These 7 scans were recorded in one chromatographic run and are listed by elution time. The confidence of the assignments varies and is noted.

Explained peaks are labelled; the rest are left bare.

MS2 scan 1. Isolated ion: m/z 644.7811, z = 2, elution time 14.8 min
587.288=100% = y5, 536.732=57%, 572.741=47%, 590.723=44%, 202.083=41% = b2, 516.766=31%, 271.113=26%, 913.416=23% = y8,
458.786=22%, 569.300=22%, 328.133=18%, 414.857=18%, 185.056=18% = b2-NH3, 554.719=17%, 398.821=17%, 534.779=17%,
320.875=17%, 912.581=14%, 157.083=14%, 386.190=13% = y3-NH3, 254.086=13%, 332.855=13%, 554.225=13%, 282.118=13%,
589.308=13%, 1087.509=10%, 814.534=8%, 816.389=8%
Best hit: SNSSPNDPSPMR (confidence 90%)

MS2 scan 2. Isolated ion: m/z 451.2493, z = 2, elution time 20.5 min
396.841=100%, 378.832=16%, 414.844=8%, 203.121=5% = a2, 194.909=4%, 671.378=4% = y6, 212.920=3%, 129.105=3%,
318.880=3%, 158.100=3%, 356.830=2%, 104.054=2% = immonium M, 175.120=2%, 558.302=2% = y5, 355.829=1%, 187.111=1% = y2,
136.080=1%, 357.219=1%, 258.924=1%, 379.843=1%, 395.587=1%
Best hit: MVISRQPA (confidence 90%)

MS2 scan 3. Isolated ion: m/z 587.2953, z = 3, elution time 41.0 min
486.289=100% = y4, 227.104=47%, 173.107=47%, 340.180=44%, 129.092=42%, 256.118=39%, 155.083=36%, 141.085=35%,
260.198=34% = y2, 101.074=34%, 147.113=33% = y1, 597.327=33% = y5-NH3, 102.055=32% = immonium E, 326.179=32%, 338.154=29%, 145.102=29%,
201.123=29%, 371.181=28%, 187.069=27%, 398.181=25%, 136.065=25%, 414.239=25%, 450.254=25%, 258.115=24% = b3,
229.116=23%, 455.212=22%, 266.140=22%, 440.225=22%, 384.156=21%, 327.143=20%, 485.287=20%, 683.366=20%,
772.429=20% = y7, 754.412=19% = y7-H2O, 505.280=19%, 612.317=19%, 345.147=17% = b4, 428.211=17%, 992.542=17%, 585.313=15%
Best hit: AGESLATATADGTQPELK (confidence 90%)

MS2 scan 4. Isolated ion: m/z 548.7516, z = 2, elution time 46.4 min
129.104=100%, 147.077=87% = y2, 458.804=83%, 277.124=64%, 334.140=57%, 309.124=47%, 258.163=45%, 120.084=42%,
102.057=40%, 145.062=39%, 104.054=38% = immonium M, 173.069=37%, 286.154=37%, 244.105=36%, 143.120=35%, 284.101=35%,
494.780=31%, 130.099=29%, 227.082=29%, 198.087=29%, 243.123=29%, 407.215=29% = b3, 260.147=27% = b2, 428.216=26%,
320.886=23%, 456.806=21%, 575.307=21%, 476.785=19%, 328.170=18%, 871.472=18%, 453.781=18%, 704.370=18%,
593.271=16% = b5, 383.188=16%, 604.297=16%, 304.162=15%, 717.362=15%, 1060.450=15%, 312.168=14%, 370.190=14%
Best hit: MKFEGLEDGA (confidence 90%)

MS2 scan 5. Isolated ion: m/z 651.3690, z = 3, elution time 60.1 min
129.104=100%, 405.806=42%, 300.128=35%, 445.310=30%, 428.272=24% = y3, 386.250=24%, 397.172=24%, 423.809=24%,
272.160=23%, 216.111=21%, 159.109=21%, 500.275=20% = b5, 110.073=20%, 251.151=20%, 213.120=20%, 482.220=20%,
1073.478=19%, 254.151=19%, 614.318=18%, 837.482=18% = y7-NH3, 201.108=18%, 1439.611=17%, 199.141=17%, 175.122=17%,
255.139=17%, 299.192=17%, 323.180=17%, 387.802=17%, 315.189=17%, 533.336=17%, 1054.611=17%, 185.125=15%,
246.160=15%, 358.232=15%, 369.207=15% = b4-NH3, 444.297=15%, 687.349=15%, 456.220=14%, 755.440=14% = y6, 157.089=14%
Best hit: SKGINPSDVTVVVLDRPR (confidence 60%)

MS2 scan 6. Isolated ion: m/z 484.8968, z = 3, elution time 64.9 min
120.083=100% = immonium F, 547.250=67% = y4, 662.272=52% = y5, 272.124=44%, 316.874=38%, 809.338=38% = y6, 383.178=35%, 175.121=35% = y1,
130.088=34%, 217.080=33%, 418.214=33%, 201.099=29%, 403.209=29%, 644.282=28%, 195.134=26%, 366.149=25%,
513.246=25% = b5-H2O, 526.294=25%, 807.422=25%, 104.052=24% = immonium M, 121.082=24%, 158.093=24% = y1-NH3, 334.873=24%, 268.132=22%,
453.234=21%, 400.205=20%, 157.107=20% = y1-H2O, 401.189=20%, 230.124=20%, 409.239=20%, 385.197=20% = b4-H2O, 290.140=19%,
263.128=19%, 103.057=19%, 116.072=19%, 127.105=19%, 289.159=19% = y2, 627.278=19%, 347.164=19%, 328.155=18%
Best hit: LGMTQIFDEENR (confidence 90%)

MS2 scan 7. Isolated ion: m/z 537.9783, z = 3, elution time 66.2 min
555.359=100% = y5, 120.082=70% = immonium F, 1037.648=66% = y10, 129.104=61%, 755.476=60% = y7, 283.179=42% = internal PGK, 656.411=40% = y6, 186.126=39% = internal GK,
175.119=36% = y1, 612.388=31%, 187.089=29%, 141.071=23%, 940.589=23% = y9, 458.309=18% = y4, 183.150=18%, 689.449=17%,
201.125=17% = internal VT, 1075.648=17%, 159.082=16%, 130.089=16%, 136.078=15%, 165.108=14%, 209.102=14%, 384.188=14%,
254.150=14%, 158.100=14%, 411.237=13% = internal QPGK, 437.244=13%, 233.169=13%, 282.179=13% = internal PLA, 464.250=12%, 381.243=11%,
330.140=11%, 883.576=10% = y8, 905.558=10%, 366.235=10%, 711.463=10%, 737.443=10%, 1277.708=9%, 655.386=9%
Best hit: ADLFQPGKVTPLAVR (confidence 99%)

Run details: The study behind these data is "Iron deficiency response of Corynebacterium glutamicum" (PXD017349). Taxon: Corynebacterium glutamicum ATCC 13032. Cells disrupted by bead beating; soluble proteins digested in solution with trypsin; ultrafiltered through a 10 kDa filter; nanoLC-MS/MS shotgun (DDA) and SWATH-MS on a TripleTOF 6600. Conditions of this sample: strain: ATCC 13032; genotype: wild type; material: cells; medium: glucose minimal medium; time: late exponential phase; treatment: regular iron; dose: 36 µM iron. Digestion enzyme: trypsin. MS instrument: TripleTOF 6600.